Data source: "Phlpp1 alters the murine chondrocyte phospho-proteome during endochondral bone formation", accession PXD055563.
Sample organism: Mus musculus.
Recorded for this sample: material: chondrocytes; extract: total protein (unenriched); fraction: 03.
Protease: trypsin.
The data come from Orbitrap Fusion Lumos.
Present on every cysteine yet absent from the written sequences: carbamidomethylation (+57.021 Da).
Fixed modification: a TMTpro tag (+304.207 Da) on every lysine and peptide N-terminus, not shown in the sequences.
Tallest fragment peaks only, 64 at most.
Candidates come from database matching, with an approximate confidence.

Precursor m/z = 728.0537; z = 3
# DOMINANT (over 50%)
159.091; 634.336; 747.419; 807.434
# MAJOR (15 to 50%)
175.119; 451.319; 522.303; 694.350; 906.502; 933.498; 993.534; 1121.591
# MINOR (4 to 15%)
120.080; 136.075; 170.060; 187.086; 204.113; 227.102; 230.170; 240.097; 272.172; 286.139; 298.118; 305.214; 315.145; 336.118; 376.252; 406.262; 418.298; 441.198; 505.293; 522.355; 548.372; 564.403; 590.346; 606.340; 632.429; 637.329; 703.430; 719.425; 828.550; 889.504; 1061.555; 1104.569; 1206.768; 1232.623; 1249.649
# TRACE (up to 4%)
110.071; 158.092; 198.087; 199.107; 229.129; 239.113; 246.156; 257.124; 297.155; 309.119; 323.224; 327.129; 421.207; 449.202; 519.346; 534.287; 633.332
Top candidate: AEEIWQQSVIGDYLAR
Confidence: very strong, 99%
Mods: only the fixed ones; Formula: C92[13C]7H153N23[15N]2O30; Theoretical neutral mass: 2181.1391 Da; Precursor mass error: +0.1 ppm; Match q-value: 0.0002; From protein: Nucleolar transcription factor 1 (Ubtf, P25976); Position in protein: 488-503; Species: Mus musculus; Neutral mass: 2181.139 Da; Residues whose order the peaks leave open: Y13-L14
Fragment ions: 175.119 y1, 246.156 y2, 522.303 y4, 637.329 y5, 694.350 y6, 807.434 y7, 906.502 y8, 993.534 y9, 1121.591 y10, 1249.649 y11, 376.252 b1, 505.293 b2, 634.336 b3, 747.419 b4, 933.498 b5, 1061.555 b6, 158.092 y1-17, 229.129 y2-17, 1104.569 y10-17, 1232.623 y11-17, 606.340 a3, 719.425 a4, 257.124 int(QQ), 286.139 int(IGD), 315.145 int(WQ), 336.118 int(GDY), 449.202 int(IGDY), 136.075 Imm-Y, 159.091 Imm-W, 305.214 intact tag